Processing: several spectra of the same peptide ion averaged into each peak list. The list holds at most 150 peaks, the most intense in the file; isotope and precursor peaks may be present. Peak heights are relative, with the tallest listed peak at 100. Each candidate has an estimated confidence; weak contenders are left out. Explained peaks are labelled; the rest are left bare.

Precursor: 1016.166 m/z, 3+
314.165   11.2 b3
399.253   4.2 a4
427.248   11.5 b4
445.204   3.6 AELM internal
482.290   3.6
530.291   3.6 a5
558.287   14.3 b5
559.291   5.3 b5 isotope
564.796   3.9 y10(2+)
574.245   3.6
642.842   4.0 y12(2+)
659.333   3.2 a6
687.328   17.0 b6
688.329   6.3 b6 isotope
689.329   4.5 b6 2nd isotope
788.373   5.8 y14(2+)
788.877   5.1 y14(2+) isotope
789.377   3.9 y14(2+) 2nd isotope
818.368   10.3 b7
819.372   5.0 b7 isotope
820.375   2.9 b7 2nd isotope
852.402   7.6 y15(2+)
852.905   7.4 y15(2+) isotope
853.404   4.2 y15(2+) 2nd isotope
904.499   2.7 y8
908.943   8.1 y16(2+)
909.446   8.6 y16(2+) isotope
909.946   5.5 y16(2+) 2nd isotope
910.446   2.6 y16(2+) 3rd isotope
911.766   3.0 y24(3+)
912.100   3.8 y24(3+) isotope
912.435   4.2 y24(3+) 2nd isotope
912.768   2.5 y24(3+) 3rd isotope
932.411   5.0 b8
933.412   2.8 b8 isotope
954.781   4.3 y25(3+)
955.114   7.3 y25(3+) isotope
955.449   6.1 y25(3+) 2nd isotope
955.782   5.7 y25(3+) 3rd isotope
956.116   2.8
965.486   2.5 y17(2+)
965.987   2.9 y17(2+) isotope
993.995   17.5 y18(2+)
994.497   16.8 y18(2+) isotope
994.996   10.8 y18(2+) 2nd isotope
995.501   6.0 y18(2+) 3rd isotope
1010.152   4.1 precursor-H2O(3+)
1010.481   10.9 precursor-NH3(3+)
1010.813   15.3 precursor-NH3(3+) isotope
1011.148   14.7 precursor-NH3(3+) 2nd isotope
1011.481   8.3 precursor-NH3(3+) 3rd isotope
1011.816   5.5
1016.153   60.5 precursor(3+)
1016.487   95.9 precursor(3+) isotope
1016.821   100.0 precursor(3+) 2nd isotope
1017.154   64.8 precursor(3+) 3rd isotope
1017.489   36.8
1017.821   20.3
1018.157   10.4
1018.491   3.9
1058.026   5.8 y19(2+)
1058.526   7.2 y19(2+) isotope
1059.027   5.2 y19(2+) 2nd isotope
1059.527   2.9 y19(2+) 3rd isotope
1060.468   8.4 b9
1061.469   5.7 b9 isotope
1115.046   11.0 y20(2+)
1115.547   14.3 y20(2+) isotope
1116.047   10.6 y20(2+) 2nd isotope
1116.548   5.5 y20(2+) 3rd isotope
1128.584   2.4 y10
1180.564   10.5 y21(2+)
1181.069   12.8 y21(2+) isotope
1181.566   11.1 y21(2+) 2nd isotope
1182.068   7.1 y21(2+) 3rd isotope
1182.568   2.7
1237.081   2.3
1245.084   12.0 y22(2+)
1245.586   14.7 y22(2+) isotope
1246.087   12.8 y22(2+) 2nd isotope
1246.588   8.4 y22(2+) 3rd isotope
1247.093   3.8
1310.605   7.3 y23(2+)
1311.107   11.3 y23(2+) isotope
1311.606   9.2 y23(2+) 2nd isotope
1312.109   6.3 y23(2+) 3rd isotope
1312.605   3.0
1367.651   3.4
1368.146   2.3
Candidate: LAELMEMNQGLLQC[Carbamidomethyl]MGVSHSSIETVLR
Reliability: 0.99
PTMs: carbamidomethylation on C14
Chemical formula: C127H216N36O42S4
Calculated monoisotopic mass: 3045.4756 Da
Explained intensity: 89%
Residues the ladder does not order: L1-A2, C14-M15, G16-V17, S18-H19, S20-R27

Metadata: The sample material stems from Zea mays. Fragmentation type: CID.